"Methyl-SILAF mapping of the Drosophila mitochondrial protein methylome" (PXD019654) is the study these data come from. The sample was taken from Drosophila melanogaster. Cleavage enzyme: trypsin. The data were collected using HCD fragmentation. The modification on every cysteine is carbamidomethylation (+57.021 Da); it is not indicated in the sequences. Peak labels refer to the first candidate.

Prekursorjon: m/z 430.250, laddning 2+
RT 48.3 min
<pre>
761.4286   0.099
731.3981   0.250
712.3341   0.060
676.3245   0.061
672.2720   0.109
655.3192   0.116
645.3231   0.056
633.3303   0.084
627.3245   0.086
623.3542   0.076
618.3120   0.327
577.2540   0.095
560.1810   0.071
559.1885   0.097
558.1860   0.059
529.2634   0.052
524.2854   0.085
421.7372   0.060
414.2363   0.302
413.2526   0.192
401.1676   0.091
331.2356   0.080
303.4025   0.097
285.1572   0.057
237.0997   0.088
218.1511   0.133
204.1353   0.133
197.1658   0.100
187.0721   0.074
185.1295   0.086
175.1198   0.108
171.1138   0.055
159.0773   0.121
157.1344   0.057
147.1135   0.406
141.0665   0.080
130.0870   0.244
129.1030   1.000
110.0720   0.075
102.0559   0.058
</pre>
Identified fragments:
- 147.1135: y1
- 218.1511: y2
- 331.2356: y3
- 618.3120: y6
- 731.3981: y7
- 414.2363: b4
- 529.2634: b5
- 129.1030: y1-H2O
- 130.0870: y1-NH3
- 421.7372: p-NH3++
- 401.1676: int IGDD
Call: KIGDDIAK, 99%
Formula: C37H66N10O13
Intensity explained: 54%
Protein's organism: Drosophila melanogaster